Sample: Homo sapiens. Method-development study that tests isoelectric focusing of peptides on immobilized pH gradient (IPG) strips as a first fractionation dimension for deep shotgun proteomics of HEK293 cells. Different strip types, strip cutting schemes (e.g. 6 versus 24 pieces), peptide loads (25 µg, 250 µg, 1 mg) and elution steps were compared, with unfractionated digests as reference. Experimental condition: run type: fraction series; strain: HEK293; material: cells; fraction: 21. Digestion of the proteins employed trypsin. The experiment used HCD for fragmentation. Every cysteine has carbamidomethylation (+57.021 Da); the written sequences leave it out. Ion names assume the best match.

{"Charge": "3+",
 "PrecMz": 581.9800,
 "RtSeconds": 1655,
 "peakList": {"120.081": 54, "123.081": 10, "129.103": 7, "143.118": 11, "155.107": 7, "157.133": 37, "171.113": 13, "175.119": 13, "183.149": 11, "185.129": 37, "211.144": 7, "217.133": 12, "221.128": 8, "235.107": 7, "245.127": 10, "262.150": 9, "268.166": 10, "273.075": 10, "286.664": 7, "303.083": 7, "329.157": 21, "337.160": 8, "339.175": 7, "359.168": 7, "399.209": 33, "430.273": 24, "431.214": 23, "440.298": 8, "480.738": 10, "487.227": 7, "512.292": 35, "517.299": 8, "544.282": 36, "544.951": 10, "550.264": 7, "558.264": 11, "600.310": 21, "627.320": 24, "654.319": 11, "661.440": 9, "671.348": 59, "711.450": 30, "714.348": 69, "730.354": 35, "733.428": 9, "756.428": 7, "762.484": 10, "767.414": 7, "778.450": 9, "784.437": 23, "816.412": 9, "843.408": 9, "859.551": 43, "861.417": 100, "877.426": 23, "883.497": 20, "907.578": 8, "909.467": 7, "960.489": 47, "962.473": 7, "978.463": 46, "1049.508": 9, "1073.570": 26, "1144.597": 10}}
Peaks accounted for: imm(F) at 120.081 | int(AL-CO) at 157.133 | y1 at 175.119 | a2 at 183.149 | int(AL) at 185.129 | b2 at 211.144 | int(FS) at 235.107 | y2-NH3 at 245.127 | y2 at 262.150 | int(PFN) at 359.168 | y3 at 399.209 | y7++ at 431.214 | int(PFNQ) at 487.227 | y4 at 512.292 | y14+++ at 544.282 | int(PFNQA) at 558.264 | b5 at 600.310 | y5 at 627.320 | b6-NH3 at 654.319 | b6 at 671.348 | y6 at 714.348 | b7-NH3 at 767.414 | b7 at 784.437 | y7-H2O at 843.408 | y7 at 861.417 | b8 at 883.497 | y8 at 960.489 | y9 at 1073.570 | y10 at 1144.597
Interpretation: IPFNQALVFSN[Deamidated]LHSR - firm, 99%
Modified residues: deamidation on N11
Molecular formula: C80H122N22O22
Monoisotopic mass: 1742.9104 Da
Cleavages seen: 12 of 14
Protein's organism: Homo sapiens
Observed mass: 1742.918 Da